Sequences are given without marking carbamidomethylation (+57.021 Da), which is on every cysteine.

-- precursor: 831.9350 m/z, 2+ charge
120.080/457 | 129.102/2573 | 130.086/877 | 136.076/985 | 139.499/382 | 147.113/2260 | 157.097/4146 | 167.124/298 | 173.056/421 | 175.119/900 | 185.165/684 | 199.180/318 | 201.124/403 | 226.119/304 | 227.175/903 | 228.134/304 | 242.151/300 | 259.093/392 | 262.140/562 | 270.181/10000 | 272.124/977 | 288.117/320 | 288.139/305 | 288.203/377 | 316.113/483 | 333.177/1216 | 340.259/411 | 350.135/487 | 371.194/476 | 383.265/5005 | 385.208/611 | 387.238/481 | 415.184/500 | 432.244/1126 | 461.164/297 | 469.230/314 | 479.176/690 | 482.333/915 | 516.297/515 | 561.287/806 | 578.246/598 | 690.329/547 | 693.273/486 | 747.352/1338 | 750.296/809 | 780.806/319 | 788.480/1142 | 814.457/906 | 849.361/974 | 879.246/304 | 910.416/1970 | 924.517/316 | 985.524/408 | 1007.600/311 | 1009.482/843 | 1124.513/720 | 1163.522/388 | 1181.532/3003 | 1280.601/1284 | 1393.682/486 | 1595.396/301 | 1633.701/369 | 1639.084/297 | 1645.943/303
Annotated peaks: 147.113 [y1 +K], 262.140 [y2 +D], 333.177 [y3 +A], 432.244 [y4 +V], 561.287 [y5 +E], 690.329 [y6 +E], 747.352 [y7 +G], 910.416 [y8 +Y], 1009.482 [y9 +V], 1124.513 [y10 +D], 1181.532 [y11 +G], 1280.601 [y12 +V], 1393.682 [y13 +L], 157.097 [b1 +(carb)-L], 270.181 [b2 +L], 383.265 [b3 +L], 482.333 [b4 +V], 130.086 [y1-NH3], 1163.522 [y11-H2O], 129.102 [a1], 173.056 [internal GD], 199.180 [internal LL-CO], 227.175 [internal LL], 259.093 [internal EE], 272.124 [internal VGD], 316.113 [internal GEE], 350.135 [internal YGE], 371.194 [internal VGDV], 385.208 [internal LVGD], 415.184 [internal GEEV], 479.176 [internal YGEE], 136.076 [Imm-Y]
Sequences that fit:
1. (carb)-LLLVGDVYGEEVADK [99%]
Formula: C74H119N17O26; Monoisotopic mass: 1661.8512 Da; Precursor error: +2.5 ppm; Intensity explained: 76%; Protein: Synaptojanin-2 (SYNJ2, O15056); Precursor neutral mass: 1661.855 Da

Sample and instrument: The sample was sourced from Homo sapiens. Experimental condition: clinical group: histologically normal; time: adult; material: CD4+ T cells; extract: basic reversed-phase peptide fractionation; method: basic reversed-phase fractionation, LTQ Orbitrap Elite; fraction: 12. Cleaved with trypsin. The fragments were produced by HCD.